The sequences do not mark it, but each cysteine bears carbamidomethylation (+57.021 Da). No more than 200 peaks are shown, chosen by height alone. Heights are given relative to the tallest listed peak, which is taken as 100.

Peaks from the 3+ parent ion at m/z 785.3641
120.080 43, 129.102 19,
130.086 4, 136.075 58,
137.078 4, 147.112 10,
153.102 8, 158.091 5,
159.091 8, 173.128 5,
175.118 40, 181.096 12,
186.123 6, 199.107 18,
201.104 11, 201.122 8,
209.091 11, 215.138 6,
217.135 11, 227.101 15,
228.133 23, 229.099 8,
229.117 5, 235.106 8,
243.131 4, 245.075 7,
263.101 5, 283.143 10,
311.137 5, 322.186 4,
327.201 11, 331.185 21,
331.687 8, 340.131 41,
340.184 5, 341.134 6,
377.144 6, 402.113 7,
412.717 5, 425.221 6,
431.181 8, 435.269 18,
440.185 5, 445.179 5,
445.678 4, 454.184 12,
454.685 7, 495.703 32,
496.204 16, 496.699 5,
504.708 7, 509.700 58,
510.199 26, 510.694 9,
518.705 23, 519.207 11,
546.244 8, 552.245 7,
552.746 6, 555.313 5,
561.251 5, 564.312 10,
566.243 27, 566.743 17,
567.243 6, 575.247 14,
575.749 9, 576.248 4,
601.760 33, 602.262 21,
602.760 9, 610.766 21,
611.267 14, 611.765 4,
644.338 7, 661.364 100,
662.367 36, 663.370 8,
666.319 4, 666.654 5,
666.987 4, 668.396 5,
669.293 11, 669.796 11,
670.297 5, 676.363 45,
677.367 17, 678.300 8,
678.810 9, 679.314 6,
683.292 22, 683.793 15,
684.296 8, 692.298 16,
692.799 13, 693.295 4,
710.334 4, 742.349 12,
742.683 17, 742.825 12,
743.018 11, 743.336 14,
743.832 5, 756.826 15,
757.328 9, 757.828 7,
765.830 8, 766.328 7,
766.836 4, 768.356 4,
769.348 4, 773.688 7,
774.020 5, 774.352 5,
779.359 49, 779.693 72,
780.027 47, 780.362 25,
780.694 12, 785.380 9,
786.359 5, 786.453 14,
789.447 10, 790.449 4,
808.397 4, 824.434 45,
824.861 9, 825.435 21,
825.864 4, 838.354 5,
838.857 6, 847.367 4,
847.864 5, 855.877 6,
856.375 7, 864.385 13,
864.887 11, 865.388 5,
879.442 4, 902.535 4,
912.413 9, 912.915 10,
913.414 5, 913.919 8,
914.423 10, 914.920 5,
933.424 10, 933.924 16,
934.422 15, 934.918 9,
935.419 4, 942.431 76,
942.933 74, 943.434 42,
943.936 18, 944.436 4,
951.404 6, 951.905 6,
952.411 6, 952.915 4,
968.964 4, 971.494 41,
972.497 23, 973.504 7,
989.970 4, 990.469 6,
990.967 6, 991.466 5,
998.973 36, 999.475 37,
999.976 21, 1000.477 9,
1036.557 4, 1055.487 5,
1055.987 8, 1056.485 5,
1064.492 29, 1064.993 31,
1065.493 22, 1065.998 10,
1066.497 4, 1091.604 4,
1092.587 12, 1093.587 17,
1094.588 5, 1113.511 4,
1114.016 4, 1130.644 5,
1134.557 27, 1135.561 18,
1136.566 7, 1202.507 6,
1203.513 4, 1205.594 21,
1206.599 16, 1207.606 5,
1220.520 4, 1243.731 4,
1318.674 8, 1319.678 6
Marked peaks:
661.364  y5
942.431  y15(2+)
942.933  y15(2+) isotope
779.693  prec-H2O(3+) isotope
136.075  Y immonium
779.359  prec-H2O(3+)
780.027  prec-H2O(3+) 2nd isotope
824.434  y6
120.080  F immonium
943.434  y15(2+) 2nd isotope
971.494  y7
340.131  b3-H2O
175.118  y1
999.475  y16(2+) isotope
662.367  y5 isotope
998.973  y16(2+)
1064.993  y17(2+) isotope
1064.492  y17(2+)
1134.557  y8
780.362  prec-H2O(3+) 3rd isotope
972.497  y7 isotope
1065.493  y17(2+) 2nd isotope
331.185  y5(2+)
999.976  y16(2+) 2nd isotope
1205.594  y9
825.435  y6 isotope
199.107  a2
435.269  y3
943.936  y15(2+) 3rd isotope
1135.561  y8 isotope
742.683  y18(3+) isotope
933.924  y15-NH3(2+)
1206.599  y9 isotope
227.101  b2
934.422  y15-NH3(2+) isotope
743.336  y11(2+)
864.385  y13(2+)
742.349  y18(3+)
864.887  y13(2+) isotope
743.018  y18(3+) 2nd isotope
209.091  b2-H2O
201.104  int. PM-CO
283.143  int. YF-CO
1065.998  y17(2+) 3rd isotope
564.312  y4
933.424  y15-H2O(2+)
1000.477  y16(2+) 3rd isotope
934.918  y15-NH3(2+) 2nd isotope
229.099  int. PM
235.106  int. AY
1055.987  y17-NH3(2+)
1318.674  y10
331.687  y5(2+) isotope
663.370  y5 2nd isotope
644.338  y5-NH3
973.504  y7 2nd isotope
856.375  y13-NH3(2+) isotope
1136.566  y8 2nd isotope
341.134  b3-H2O isotope
1202.507  b11-H2O
990.469  y16-H2O(2+) isotope
990.967  y16-H2O(2+) 2nd isotope
855.877  y13-NH3(2+)
215.138  int. EL-CO
1319.678  y10 isotope
1056.485  y17-NH3(2+) isotope
412.717  y6(2+)
743.832  y11(2+) isotope
1207.606  y9 2nd isotope
340.184  int. PEL
311.137  int. YF
1055.487  y17-H2O(2+)
865.388  y13(2+) 2nd isotope
991.466  y16-H2O(2+) 3rd isotope
158.091  y1-NH3
666.654  y16(3+) isotope
137.078  Y immonium isotope
989.970  y16-H2O(2+)
1203.513  b11-H2O isotope
1220.520  b11
243.131  int. EL
935.419  y15-NH3(2+) 3rd isotope
666.987  y16(3+) 2nd isotope
322.186  y2
666.319  y16(3+)
First choice: EPMIGVNQELAYFYPELFR, carrying a calcium ion in place of two protons (+37.947 Da) at an undetermined site 90%
Protein: Alpha-S1-casein (CSN1S1, P02662); Observed mass: 2353.070 Da

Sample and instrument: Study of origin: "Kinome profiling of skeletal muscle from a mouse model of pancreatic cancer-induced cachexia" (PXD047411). Sample source (organism): Mus musculus. The sample: strain: C57BL/6J; material: quadriceps muscle; extract: multiplexed kinase inhibitor bead enrichment. Proteins were digested with trypsin. The peptide ions were fragmented by HCD; the mass spectrometer was Q Exactive HF.